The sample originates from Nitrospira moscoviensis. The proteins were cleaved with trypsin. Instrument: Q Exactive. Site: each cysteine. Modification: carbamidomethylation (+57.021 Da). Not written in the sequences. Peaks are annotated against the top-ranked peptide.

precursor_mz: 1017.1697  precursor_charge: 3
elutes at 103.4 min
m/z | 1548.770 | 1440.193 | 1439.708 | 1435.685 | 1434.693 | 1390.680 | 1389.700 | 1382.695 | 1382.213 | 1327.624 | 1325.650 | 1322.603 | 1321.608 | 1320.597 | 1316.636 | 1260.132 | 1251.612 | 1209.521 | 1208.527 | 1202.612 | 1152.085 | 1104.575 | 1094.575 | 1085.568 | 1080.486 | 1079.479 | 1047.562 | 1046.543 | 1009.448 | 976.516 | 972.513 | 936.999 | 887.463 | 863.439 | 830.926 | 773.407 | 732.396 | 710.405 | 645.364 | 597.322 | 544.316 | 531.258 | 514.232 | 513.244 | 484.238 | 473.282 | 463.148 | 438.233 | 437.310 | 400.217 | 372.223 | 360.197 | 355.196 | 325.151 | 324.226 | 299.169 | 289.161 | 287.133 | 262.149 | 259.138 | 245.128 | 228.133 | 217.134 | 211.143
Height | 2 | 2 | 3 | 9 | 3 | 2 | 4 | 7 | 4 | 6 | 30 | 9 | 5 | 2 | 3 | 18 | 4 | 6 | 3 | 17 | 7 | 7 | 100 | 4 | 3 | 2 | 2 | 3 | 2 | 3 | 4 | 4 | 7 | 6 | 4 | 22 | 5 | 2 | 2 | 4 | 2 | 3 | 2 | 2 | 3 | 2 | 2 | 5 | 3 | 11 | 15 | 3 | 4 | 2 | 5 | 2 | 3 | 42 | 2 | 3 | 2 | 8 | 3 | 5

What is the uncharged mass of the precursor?
3048.487 Da [(m/z − 1.00728) × 3].

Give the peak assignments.
m/z 289.16: y3 +GGR
m/z 360.20: y4 +A
m/z 473.28: y5 +I
m/z 544.32: y6 +A
m/z 645.36: y7 +T
m/z 732.40: y8 +S
m/z 863.44: y9 +M
m/z 976.52: y10 +L
m/z 1047.56: y11 +A
m/z 1104.58: y12 +G
m/z 1389.70: y15 +EGV
m/z 773.41: y16^2 +R
m/z 830.93: y17^2 +D
m/z 887.46: y18^2 +L
m/z 937.00: y19^2 +V
m/z 972.51: y20^2 +A
m/z 1094.58: y22^2 +PF
m/z 1152.09: y23^2 +D
m/z 1202.61: y24^2 +T
m/z 1260.13: y25^2 +D
m/z 1325.65: y26^2 +M
m/z 287.13: b3 +TAN
m/z 400.22: b4 +I
m/z 531.26: b5 +M
m/z 1085.57: y22-H2O^2
m/z 1251.61: y25-NH3^2
m/z 1316.64: y26-H2O^2
m/z 513.24: b5-H2O
m/z 514.23: b5-NH3
m/z 259.14: a3
m/z 372.22: a4
m/z 217.13: int(PF-CO)
m/z 228.13: int(NI)
m/z 245.13: int(PF)
m/z 299.17: int(ANI)
m/z 463.15: int(MDTD)

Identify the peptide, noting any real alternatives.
{"TANIMDTDPFAVLDREGVGALMSTAIAGGR": "almost certain"}

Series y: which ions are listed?
y3, y4, y5, y6, y7, y8, y9, y10, y11, y12, y15, y16, y17, y18, y19, y20, y22, y23, y24, y25 and y26.

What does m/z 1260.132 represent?
At m/z 1260.132: y25^2, corresponding to the last 25 residues (DTDPFAVLDREGVGALMSTAIAGGR), charge 2+.